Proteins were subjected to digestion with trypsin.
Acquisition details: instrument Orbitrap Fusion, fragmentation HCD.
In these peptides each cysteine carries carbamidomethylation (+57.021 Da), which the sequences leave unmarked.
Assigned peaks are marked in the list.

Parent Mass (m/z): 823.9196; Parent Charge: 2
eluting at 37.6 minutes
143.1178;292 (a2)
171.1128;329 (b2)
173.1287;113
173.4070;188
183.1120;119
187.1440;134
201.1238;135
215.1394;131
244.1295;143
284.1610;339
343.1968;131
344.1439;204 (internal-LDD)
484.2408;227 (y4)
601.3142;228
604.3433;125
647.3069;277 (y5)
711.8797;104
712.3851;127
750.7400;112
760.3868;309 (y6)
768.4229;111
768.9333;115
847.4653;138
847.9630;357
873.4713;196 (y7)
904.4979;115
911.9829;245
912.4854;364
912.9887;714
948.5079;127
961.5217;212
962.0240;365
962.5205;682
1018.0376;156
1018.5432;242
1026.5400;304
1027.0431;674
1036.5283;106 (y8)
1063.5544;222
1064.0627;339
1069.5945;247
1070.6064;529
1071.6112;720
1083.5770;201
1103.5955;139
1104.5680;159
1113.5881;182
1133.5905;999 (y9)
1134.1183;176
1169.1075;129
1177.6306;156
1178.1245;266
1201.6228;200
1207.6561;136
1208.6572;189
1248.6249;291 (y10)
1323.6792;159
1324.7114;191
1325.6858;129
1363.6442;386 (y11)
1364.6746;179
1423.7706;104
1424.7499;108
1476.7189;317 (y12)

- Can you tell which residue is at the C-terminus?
  K, that is, lysine.

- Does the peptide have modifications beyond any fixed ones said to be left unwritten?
  The answer is no.

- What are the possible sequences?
  AVLDDPYILYYSSK - firm, 99%